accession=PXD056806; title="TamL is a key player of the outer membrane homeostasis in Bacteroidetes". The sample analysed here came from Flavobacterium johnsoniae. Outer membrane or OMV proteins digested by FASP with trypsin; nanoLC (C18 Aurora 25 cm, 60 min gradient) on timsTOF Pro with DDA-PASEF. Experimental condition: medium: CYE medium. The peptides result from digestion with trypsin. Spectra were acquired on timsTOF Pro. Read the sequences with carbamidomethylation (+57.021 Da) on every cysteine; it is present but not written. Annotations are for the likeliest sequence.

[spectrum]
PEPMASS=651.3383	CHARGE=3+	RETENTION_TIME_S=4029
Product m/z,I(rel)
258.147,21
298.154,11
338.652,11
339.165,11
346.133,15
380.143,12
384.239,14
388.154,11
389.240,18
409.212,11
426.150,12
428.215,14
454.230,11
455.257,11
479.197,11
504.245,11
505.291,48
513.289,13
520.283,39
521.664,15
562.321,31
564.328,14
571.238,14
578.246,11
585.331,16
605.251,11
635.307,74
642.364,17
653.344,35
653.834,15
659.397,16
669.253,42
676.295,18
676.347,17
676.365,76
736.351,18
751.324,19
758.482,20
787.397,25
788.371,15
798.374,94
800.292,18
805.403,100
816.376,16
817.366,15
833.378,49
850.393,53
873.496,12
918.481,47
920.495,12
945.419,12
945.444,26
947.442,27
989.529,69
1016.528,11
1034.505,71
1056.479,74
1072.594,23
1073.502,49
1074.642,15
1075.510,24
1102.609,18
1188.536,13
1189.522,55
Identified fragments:
ion	m/z
int. DYT	380.143
int. AIEN	428.215
y5	505.291
y6	562.321
b6-H2O	676.295
y7	676.365
b7	751.324
y8-H2O	787.397
y8-NH3	788.371
y8	805.403
b8-NH3	833.378
b8	850.393
y9	918.481
y10	989.529
b10	1034.505
y11	1102.609
Peptide candidates:
1. LDYTNSGVIAIENGSLTGK, probability 0.90
Mods: none
Elemental formula: C84H138N22O31
Calculated monoisotopic mass: 1950.9898 Da
Precursor error: +1.7 ppm
Share of listed intensity explained: 39%
Backbone bonds with an ion: 8 of 18
Source protein: Uncharacterized conserved protein (SAMN05444388_11022, A0A1M5SJA8)
Neutral mass: 1950.993 Da
Residues whose order the peaks leave open: L1-G7, S15-K19
Apparently also in the isolation window: IDQFYDMIEK, charge 2, m/z 651.31; its peaks: y3 389.240, b4 504.245, y4 520.283, y5 635.307, y6 798.374, y8 1073.502